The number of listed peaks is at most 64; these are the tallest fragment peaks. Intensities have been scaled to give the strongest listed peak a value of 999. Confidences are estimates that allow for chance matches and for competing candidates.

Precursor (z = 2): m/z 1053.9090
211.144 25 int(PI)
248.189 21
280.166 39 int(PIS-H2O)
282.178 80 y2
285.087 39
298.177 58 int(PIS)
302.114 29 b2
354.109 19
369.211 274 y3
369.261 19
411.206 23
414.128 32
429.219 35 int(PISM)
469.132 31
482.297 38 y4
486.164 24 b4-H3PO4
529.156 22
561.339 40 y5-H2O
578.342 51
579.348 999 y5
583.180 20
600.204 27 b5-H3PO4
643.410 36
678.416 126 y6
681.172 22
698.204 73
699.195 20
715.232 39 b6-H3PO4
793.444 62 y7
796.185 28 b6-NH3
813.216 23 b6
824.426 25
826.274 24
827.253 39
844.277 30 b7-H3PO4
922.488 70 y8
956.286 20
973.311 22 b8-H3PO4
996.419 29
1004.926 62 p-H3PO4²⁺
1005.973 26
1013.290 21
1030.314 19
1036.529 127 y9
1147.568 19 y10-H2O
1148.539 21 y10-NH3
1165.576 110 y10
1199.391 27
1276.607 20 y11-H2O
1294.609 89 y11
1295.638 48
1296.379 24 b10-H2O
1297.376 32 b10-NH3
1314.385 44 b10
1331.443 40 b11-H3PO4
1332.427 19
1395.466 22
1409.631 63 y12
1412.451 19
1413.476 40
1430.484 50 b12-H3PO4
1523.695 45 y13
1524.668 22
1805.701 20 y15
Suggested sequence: WDS[Phospho]DNDEENEDVPISMK[Label:2H(4)] - 0.99
PTMs: phosphorylation on S3 and a SILAC label on K17 | Molecular formula: C83H120[2H]4N21O39PS | Calculated monoisotopic mass: 2105.8075 Da | Mass error: -1.9 ppm | Protein: DmX-like protein 1 (DMXL1, Q9Y485) | Species: Homo sapiens | Neutral mass: 2105.803 Da

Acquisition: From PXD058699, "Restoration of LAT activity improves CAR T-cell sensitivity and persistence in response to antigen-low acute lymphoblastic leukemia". The sample under study is from Homo sapiens. Conditions of this sample: strain: Jurkat (CD22BBz CAR clone) co-incubated with NALM6; material: cells; time: 15 min co-incubation; extract: phosphopeptides (TiO2 and Fe-NTA enrichment); fraction: high pH fraction 5. Enzyme: trypsin. Setup: Q Exactive HF-X, HCD.